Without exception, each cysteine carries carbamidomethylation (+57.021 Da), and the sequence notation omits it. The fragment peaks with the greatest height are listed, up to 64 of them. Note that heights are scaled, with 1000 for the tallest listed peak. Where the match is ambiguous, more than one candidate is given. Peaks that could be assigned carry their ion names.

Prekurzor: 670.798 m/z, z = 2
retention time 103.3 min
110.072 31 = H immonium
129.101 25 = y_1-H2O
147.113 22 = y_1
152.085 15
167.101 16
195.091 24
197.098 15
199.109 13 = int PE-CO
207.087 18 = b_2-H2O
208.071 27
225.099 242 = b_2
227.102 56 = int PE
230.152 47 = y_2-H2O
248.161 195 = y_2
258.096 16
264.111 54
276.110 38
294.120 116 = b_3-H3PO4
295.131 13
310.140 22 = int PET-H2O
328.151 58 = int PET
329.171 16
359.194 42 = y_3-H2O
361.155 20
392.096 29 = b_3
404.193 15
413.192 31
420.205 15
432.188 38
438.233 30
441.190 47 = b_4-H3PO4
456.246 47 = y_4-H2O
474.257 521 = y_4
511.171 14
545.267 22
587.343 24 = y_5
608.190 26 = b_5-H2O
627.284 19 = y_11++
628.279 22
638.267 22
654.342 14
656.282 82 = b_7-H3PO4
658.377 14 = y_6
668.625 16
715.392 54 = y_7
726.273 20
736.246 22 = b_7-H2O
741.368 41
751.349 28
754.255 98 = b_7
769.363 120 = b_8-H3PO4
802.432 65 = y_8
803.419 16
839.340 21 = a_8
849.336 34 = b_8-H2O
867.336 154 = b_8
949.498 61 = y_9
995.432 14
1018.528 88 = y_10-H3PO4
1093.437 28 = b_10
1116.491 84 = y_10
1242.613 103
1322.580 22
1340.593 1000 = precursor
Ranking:
1. SHS[+79.9663]FSGAIPETK (confidence 99%)
Modified residues: phosphorylation on S3
Formula: C55H86N15O22P
Calculated mass: 1339.5809 Da
Precursor neutral mass: 1339.581 Da

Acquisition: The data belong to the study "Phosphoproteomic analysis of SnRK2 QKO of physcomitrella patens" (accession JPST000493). Recorded for this sample: organism: Physcomitrella patens. Proteins were subjected to digestion with trypsin. Acquisition was done on TripleTOF 5600.